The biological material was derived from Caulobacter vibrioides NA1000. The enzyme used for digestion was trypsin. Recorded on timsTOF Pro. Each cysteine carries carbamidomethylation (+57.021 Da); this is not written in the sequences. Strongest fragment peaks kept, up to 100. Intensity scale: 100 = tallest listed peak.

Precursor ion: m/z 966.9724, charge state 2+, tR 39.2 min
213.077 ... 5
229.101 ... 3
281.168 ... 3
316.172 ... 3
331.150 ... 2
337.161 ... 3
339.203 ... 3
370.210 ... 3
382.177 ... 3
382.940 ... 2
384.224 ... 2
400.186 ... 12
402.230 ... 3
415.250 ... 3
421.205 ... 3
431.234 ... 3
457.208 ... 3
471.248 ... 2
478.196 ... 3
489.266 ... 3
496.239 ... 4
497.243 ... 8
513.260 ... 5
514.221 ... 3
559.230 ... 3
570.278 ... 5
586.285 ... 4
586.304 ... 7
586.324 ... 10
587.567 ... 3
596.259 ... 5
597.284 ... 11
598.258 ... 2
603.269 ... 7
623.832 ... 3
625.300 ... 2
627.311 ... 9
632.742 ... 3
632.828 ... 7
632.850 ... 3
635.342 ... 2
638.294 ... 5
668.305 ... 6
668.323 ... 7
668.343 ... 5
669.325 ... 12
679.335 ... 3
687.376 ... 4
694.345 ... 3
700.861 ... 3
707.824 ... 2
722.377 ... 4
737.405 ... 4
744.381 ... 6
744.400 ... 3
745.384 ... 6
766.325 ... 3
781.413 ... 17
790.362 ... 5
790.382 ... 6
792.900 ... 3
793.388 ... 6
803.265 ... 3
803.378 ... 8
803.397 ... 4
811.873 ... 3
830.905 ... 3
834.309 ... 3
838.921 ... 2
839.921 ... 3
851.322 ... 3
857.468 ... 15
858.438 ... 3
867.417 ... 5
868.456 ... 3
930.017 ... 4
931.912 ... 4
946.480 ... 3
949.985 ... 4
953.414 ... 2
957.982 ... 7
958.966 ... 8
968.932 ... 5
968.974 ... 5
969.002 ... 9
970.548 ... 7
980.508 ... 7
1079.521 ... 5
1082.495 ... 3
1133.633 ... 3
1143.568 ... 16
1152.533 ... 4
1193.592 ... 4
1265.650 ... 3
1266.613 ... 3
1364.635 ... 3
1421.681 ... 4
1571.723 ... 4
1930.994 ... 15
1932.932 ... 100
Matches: {"AQAELGGYYQALATGEYK": 0.99}
Calculated mass: 1931.9265 Da | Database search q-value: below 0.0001 | Source protein: ABC transporter substrate-binding protein (CCNA_02716, A0A0H3CCW7) | Location: 44-61 | Measured neutral mass: 1931.930 Da
Labelled peaks:
- 496.239: y4
- 597.284: y5
- 668.323: y6
- 781.413: y7
- 980.508: y9
- 1143.568: y10
- 867.417: y16(2+)
- 400.186: b4
- 513.260: b5
- 570.278: b6
- 627.311: b7
- 790.382: b8
- 1152.533: b11
- 421.205: y3-H2O
- 382.177: b4-H2O
- 957.982: precursor-H2O(2+)
- 1932.932: precursor
- 384.224: internal-QALA